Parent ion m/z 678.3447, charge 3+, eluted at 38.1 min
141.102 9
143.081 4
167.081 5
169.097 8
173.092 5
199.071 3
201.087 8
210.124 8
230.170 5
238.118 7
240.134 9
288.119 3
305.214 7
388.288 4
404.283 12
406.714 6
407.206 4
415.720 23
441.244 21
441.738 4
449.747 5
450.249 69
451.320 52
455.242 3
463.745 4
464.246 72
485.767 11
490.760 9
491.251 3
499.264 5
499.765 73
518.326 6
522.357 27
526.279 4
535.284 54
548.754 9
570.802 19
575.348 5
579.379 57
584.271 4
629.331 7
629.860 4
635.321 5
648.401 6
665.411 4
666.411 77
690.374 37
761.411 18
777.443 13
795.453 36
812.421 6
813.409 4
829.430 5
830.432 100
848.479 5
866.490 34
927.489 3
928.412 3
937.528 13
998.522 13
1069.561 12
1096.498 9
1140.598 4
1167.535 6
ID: (+304.21)-VNGDAS(+79.97)PAAAESGAK(+304.21), probability 0.99
Modified residues: a TMTpro tag on the N-terminus, phosphorylation on S6 and a TMTpro tag on K15
Formula: C70[13C]14H140N19[15N]4O32P
Calculated monoisotopic mass: 2032.0123 Da
Mass error: -0.0 ppm
Source protein: Myristoylated alanine-rich C-kinase substrate (MARCKS, P29966)
Location: 41-55
Species: Homo sapiens
Residues the ladder does not order: P7-A8
Identified fragments: y1+ (451.320) | y2+ (522.357) | y3+ (579.379) | y4+ (666.411) | y5+ (795.453) | y6+ (866.490) | y7+ (937.528) | b1+ (404.283) | b2+ (518.326) | b3+ (575.348) | b4+ (690.374) | b5+ (761.411) | b6+ (928.412) | b8+ (1096.498) | b9+ (1167.535) | y4-H2O+ (648.401) | y5-H2O+ (777.443) | y6-H2O+ (848.479) | b6-H3PO4+ (830.432) | b7-H3PO4+ (927.489) | b8-H3PO4+ (998.522) | b9-H3PO4+ (1069.561) | b10-H3PO4+ (1140.598) | internal PA-CO (141.102) | internal AA (143.081) | internal PA (169.097) | internal AE-CO (173.092) | internal AE (201.087) | internal PAA (240.134) | internal AES (288.119) | tag ion (305.214)

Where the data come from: This sample is of Homo sapiens origin. The protein sample was treated with trypsin for digestion. Setup: Orbitrap Ascend, HCD.